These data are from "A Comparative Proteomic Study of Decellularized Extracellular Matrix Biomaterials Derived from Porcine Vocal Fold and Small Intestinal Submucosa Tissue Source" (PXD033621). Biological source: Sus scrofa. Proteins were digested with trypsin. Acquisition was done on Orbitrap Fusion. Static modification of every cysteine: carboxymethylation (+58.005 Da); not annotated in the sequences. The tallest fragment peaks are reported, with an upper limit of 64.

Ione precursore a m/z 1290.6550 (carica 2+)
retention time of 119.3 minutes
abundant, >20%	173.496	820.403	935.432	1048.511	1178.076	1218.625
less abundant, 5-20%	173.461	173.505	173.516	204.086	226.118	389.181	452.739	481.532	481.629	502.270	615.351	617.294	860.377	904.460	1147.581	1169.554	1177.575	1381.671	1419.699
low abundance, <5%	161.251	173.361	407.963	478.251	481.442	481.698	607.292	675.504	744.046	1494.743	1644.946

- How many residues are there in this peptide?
  Length: 23 residues.

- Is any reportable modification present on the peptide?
  Yep: deamidation on N15.

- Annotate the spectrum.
  478.251 is y4 | 607.292 is y5 +E | 820.403 is y8 +GGV | 935.432 is y9 +N(deam) | 1048.511 is y10 +I | 1147.581 is y11 +V | 1218.625 is y12 +A | 1381.671 is y13 +Y | 1494.743 is y14 +L | 1177.575 is y21++ | 615.351 is b5 | 389.181 is internal PQY | 617.294 is internal PQYLD | 1178.076 is y21++ isotope

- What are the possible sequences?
  LLPQYLDQDLYAVIN(deam)GGVEETTK
Confidence: high

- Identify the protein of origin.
  Aldehyde dehydrogenase family 3 member A2 (A0A8D1HL72), residues 227 to 249; it is shared, with other genes numbering 30.

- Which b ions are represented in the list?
  b5.

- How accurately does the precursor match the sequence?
  The error is -2.0 ppm relative to the theoretical m/z of 1290.6576.